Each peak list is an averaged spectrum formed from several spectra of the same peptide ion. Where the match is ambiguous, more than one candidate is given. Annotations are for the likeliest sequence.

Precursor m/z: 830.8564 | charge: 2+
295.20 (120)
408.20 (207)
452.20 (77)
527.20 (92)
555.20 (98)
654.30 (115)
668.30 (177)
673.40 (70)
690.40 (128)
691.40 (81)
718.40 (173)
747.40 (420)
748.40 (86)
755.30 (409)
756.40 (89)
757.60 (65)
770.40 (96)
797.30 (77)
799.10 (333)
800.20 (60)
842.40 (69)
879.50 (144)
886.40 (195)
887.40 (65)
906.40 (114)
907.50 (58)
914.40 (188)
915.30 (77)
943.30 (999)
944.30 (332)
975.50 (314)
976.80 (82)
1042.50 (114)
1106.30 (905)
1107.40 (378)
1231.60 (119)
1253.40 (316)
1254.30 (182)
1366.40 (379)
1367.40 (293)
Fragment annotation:
y4	452.20
y6	668.30
y7	755.30
y8	886.40
y9	943.30
y10	1106.30
y11	1253.40
y12	1366.40
b2	295.20
b3	408.20
b4	555.20
b5	718.40
b7	906.40
b8-H2O	975.50
a4	527.20
a5	690.40
a6	747.40
y7 iso1	756.40
y8 iso1	887.40
b7 iso1	907.50
y9 iso1	944.30
y10 iso1	1107.40
y11 iso1	1254.30
Likeliest peptide: FM[Oxidation]LFYGMSSESAM[Oxidation]K
Reliability: 99%
Matched intensity: 75% | Backbone bonds with an ion: 8 of 13 | Species: Escherichia coli | Residues whose order the peaks leave open: F1-M2, S9-E10, S11-K14

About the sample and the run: Sampled organism(s): Escherichia coli. Fragmentation mode: CID. The fragment scans are low resolution (about ±0.5 m/z).